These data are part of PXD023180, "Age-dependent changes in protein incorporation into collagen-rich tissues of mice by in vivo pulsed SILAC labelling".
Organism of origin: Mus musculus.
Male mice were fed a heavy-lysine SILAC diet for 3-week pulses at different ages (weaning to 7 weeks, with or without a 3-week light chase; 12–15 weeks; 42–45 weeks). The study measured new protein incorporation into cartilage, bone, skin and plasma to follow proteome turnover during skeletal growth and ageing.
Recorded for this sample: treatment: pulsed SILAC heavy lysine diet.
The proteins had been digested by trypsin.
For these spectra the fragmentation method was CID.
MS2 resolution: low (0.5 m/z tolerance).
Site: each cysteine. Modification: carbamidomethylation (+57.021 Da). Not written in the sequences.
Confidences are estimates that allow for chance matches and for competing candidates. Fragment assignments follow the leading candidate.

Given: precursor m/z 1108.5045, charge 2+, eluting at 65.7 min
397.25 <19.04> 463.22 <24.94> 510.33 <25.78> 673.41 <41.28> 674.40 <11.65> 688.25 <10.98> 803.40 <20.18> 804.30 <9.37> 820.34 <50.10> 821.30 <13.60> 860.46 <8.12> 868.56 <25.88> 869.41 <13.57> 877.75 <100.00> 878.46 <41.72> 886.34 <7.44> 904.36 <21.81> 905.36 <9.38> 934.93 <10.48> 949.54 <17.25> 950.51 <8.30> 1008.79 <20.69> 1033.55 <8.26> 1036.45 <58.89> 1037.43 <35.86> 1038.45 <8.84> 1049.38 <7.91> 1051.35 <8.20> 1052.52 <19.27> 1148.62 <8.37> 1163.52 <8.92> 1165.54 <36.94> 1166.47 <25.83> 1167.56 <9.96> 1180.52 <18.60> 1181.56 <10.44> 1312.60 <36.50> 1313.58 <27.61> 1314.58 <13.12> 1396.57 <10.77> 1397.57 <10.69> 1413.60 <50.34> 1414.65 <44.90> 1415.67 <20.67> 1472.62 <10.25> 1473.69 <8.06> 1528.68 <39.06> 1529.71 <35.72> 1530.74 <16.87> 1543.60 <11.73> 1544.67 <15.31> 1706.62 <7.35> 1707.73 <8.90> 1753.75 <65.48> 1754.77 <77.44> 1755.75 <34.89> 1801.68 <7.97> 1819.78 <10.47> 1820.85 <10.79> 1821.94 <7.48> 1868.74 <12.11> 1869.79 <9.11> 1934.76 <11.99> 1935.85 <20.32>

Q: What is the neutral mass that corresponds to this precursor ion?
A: Neutral mass: 2214.994 Da; formula: (m/z − 1.00728) × 2.

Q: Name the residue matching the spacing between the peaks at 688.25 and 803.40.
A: gap=115.15; residue=aspartate (D); residue mass=115.03

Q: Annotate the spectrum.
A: y14++ (877.75) | y14 13C (1754.77) | y14 (1753.75) | y8 (1036.45) | y11 (1413.60) | y6 (820.34) | y11 13C (1414.65) | y5 (673.41) | y12 (1528.68) | y9 (1165.54) | y10 (1312.60) | y8 13C (1037.43) | y12 13C (1529.71) | y10 13C (1313.58) | y14-H2O++ (868.56) | y9 13C (1166.47) | y4 (510.33) | b4 (463.22) | b8 (904.36) | y16++ (1008.79) | b7 (803.40) | y3 (397.25) | b10 (1180.52) | y7 (949.54) | y6 13C (821.30) | y15 (1868.74) | b16 (1934.76) | b13 (1543.60) | y5 13C (674.40) | b6 (688.25) | b15 13C (1820.85) | b12 (1396.57) | b12 13C (1397.57) | y15++ (934.93) | b15 (1819.78) | b10 13C (1181.56) | b8 13C (905.36) | b7 13C (804.30) | y15 13C (1869.79) | b10-NH3 (1163.52) | b14 13C (1707.73) | y7 13C (950.51) | b9-H2O (1033.55) | b9 (1051.35) | b15-H2O (1801.68) | b8-H2O (886.34) | b14 (1706.62)

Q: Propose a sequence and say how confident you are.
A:
1. ISFDPQDTFESEFYLDEK(+6) [99%]